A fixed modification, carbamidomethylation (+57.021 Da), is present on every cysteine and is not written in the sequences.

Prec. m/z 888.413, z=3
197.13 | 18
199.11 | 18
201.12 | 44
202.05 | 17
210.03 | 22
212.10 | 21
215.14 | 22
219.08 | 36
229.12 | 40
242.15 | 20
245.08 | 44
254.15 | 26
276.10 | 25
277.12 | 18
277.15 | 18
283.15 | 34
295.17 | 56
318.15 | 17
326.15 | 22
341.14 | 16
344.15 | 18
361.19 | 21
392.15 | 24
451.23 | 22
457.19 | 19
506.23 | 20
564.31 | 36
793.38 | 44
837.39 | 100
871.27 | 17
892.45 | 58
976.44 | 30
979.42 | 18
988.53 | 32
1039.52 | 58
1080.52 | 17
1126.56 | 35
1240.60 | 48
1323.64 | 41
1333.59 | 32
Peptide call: ATVM(ox)DVYNSMAAVVDGSVPNNMFSK - 55%; or something else - 45%
Assignments: 837.39 = y7 | 1080.52 = y10 | 254.15 = b3-18 | 979.42 = b9-18

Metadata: Sample details: organism: Montipora capitata; material: coral tissue and skeletal matrix. Digestion was done with trypsin. MS/MS on Q Exactive, fragmentation by HCD.